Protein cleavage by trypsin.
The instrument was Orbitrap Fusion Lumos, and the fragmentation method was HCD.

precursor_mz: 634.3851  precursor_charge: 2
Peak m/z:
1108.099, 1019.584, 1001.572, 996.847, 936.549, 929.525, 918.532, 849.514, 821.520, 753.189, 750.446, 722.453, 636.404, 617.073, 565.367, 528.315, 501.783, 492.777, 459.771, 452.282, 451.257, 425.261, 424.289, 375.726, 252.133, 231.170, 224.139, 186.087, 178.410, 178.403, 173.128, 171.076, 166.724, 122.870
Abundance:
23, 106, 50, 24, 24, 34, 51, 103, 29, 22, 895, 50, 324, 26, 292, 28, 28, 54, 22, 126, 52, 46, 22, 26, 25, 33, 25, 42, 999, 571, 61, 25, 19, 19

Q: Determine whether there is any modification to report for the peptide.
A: Yes, it carries a TMTpro tag on the N-terminus.

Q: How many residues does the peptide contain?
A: The peptide has 9 residues.

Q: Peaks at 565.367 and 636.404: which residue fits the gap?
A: The gap amounts to 71.037; the matching residue is alanine (A) at residue mass 71.037.

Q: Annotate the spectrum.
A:
internal-AN 186.087
y_2+ 231.170
a_1+ 424.289
b_1+ 452.282
b_2+ 565.367
b_3+ 636.404
a_4+ 722.453
b_4+ 750.446
a_5+ 821.520
b_5+ 849.514
b_6-H2O+ 918.532
b_6+ 936.549
b_7-H2O+ 1019.584

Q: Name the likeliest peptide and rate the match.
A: {"(+304.21)-FLANVSTVL": "99%"}

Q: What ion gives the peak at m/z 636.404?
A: For m/z 636.404, the assignment is b_3+: the first 3 residues (FLA), charge 1+.

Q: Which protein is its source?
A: Hemoglobin subunit alpha (HBA, P01966, Bos taurus), residues 129 to 137.

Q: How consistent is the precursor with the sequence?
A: Theoretical m/z 634.3827; mass error +3.8 ppm.